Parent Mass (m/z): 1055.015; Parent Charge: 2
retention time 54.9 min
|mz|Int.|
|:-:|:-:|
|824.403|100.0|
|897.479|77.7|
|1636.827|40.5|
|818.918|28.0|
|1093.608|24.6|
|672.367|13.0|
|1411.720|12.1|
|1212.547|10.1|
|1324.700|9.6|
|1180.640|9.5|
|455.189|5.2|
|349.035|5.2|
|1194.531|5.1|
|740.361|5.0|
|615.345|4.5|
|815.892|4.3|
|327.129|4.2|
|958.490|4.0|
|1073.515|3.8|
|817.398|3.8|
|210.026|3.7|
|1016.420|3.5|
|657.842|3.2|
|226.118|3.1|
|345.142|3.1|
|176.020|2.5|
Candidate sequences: {"ADGTQPQSGSSPVPQGPAGATAK": 0.90}
Mods: none
Molecular formula: C87H141N27O34
Intensity explained: 63%
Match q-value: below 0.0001
Protein: ATP-dependent RNA helicase RhlB (rhlB, A0ABD7K5H2)
Order not fixed by the main ion series: A1-T4, P6-Q7, S8-S10, P12-V13, P14-Q15, P17-K23
Ion assignments:
| m/z | ion |
|---|---|
| 226.118 | int QP |
| 327.129 | b4-H2O |
| 345.142 | b4 |
| 455.189 | b5-H2O |
| 615.345 | y7 |
| 672.367 | y8 |
| 818.918 | y18++ |
| 897.479 | y10 |
| 1016.420 | b11 |
| 1093.608 | y12 |
| 1180.640 | y13 |
| 1194.531 | b13-H2O |
| 1212.547 | b13 |
| 1411.720 | y16 |
| 1636.827 | y18 |

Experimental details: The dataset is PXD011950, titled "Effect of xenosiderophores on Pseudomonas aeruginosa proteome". Sample species: Pseudomonas aeruginosa PAO1. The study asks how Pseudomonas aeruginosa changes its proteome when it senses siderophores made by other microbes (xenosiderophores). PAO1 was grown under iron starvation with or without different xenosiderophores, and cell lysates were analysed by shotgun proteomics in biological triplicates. Cells lysed by sonication; protein precipitated with ammonium acetate in methanol, reduced, alkylated and digested with trypsin; nanoLC-MS/MS on an EASY-nLC 1000 with a Q Exactive Plus, label-free shotgun proteomics. The sample: strain: PAO1; material: cell lysate; medium: iron-starvation medium. The protease used was trypsin.